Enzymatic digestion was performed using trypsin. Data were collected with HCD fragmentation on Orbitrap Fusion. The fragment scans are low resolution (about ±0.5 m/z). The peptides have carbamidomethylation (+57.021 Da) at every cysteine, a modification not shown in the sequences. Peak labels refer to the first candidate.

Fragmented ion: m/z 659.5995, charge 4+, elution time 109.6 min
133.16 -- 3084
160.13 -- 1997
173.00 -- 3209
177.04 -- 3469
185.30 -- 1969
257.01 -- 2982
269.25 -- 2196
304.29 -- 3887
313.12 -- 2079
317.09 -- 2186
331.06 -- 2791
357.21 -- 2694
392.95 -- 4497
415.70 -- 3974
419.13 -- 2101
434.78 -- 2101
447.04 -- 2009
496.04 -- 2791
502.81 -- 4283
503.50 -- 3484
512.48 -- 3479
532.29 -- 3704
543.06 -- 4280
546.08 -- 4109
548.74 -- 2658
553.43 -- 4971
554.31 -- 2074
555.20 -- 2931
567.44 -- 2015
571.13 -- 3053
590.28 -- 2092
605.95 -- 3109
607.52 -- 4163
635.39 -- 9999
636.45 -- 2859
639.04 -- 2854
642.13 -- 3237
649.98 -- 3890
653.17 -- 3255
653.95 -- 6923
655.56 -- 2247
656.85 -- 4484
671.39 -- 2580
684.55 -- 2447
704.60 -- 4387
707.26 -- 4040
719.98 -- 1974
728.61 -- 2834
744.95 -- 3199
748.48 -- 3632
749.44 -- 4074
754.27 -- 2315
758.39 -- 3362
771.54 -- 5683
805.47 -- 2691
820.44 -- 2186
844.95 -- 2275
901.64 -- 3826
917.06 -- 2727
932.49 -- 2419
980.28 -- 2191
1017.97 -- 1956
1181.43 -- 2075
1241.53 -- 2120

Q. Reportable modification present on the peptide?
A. No.

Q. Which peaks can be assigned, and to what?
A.
| m/z | ion |
|---|---|
| 304.29 | y2 +ER |
| 635.39 | y5 +SMI |
| 748.48 | y6 +L |
| 553.43 | b5 |
| 684.55 | b6 +M |
| 771.54 | b7 +S |
| 434.78 | b8++ +P |
| 728.61 | b13++ |
| 554.31 | b5 isotope |
| 636.45 | y5 isotope |

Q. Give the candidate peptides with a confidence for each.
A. IRPDAMSPLQQAFYVAVLSMIER 0.99